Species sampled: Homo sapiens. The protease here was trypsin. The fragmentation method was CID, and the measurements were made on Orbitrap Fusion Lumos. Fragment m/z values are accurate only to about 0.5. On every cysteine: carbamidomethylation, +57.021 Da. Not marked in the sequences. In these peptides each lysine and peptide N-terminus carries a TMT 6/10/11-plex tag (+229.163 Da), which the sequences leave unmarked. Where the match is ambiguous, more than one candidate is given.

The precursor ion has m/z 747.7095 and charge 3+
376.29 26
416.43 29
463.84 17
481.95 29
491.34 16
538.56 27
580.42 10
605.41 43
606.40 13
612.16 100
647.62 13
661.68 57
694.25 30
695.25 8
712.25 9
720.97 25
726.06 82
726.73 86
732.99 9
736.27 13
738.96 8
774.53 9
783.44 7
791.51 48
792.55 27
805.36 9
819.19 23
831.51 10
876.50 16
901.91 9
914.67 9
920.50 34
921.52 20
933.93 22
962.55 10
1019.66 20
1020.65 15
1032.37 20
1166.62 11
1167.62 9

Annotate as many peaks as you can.
mz,ion
376.29,y1 +K
491.34,y2 +D
605.41,y3 +N
791.51,y4 +W
920.50,y5 +E
1019.66,y6 +V
1166.62,y7 +M[Oxidation]
774.53,y10²⁺ +HML
831.51,b5
416.43,b5²⁺
962.55,b6 +M
481.95,b6²⁺
538.56,b7²⁺ +L
612.16,b8²⁺ +M[Oxidation]
661.68,b9²⁺ +V
726.06,b10²⁺ +E
819.19,b11²⁺ +W
606.40,y3 M+1
792.55,y4 M+1
921.52,y5 M+1
1020.65,y6 M+1
1167.62,y7 M+1

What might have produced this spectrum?
* TFTDHMLM[Oxidation]VEWNDK (secure)